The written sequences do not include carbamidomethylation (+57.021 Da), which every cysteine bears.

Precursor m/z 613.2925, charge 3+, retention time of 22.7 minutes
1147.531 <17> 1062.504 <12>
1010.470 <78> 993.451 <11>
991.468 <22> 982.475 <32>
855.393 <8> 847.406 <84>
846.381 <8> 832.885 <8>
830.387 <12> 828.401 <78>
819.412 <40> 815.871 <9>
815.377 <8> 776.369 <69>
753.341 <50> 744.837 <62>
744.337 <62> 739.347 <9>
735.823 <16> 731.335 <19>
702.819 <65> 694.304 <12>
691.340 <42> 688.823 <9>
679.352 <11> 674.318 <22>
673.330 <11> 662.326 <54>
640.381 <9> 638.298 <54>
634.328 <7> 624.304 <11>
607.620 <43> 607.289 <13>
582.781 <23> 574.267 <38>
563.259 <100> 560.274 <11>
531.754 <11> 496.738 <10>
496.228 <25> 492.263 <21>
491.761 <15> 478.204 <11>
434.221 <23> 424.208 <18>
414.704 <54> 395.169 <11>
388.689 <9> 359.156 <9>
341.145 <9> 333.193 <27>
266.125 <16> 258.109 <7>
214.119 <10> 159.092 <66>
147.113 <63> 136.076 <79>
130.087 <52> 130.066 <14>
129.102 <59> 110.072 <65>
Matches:
1. RNYEVNAYHQETWK (prob. 0.99)
Molecular formula: C82H116N24O25 | Backbone bonds with an ion: 10 of 13 | Neutral mass: 1836.856 Da
Fragment ions:
563.26,b(4)+
847.41,b(7)+
136.08,immonium Y
828.40,y(6)+
1010.47,b(8)+
776.37,b(6)+
159.09,immonium W
110.07,immonium H
702.82,b(11)++
147.11,y(1)+
744.84,b(12)-NH3++
744.34,b(12)-H2O++
129.10,y(1)-H2O+
662.33,b(5)+
638.30,b(10)++
414.70,y(6)++
130.09,y(1)-NH3+
753.34,b(12)++
607.62,precursor-NH3+++
691.34,y(5)+
819.41,a(7)+
574.27,b(9)++
982.48,a(8)+
333.19,y(2)+
674.32,y(5)-NH3+
991.47,y(7)+
424.21,b(7)++
1147.53,b(9)+
266.13,int HQ
607.29,precursor-H2O+++
694.30,b(11)-NH3++
830.39,b(7)-NH3+
1062.50,y(8)+
531.75,y(8)++
395.17,int HQE
993.45,b(8)-NH3+
673.33,y(5)-H2O+
496.74,b(8)-H2O++
214.12,int VN
388.69,b(6)++
359.16,int QET
341.15,int QET-H2O
846.38,b(13)++
634.33,a(5)+
258.11,int QE

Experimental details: Sample details: run type: standard. These are HCD spectra. Source: synthetic peptides.